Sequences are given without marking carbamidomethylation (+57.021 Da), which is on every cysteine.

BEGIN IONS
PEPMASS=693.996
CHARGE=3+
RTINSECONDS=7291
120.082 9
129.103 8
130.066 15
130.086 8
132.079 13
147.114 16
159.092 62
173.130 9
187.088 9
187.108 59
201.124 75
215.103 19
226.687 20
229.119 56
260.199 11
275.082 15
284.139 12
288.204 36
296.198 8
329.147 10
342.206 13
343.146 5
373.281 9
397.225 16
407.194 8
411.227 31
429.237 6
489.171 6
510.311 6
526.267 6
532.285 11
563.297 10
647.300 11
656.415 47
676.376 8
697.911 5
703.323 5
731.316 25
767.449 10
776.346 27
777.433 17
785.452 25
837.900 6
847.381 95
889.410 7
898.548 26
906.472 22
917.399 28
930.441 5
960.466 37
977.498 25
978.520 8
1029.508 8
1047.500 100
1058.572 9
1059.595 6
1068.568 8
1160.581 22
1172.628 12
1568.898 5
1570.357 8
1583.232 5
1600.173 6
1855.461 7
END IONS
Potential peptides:
1. CRVDAEWWAETLRPYQ: 0.99
Calculated mass: 2078.9632 Da
Share of listed intensity explained: 20%
Cleavages seen: 9 of 15
From protein: DNA repair protein complementing XP-C cells (XPC, Q01831)
Residues: 596-611
Species: Homo sapiens
Residues the ladder does not order: R2-E6, P14-Q16
Fragment matches: immonium W = 159.092, y3 = 407.194, y4 = 563.297, y5 = 676.376, a6 = 703.323, b6 = 731.316, y6 = 777.433, y7 = 906.472, b7 = 917.399, y15++ = 960.466, y8 = 977.498

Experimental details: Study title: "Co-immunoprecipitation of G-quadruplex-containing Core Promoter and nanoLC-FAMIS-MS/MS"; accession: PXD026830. This sample is of Homo sapiens origin. Experimental condition: strain: HEK293T; material: nuclear extract; extract: pull-down with biotinylated G4-containing core promoter DNA; treatment: vehicle (DMSO). For digestion, trypsin was used. The instrument was Orbitrap Exploris 480, and the fragmentation method was HCD.